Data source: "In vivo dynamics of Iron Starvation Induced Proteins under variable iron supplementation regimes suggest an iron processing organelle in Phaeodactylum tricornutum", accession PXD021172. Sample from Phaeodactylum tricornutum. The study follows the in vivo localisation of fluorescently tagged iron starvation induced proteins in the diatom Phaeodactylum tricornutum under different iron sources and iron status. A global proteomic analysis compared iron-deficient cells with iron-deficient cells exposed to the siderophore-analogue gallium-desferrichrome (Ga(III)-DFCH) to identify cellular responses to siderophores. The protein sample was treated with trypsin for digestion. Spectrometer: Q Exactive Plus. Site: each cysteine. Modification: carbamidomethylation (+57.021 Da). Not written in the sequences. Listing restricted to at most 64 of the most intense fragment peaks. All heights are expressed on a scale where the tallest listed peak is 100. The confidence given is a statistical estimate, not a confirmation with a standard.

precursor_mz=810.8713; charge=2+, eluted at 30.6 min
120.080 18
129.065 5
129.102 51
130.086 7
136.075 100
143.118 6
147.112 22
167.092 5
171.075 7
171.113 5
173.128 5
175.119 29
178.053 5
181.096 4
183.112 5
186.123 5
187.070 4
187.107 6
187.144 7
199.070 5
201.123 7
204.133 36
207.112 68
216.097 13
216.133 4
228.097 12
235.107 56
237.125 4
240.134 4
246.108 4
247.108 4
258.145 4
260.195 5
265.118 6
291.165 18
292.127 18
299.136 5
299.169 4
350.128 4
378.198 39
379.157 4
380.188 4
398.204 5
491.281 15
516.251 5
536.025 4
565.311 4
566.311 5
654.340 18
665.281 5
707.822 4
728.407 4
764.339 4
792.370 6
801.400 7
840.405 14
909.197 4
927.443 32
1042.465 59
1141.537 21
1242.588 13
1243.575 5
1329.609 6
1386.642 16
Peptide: no confident match
Precursor neutral mass: 1619.728 Da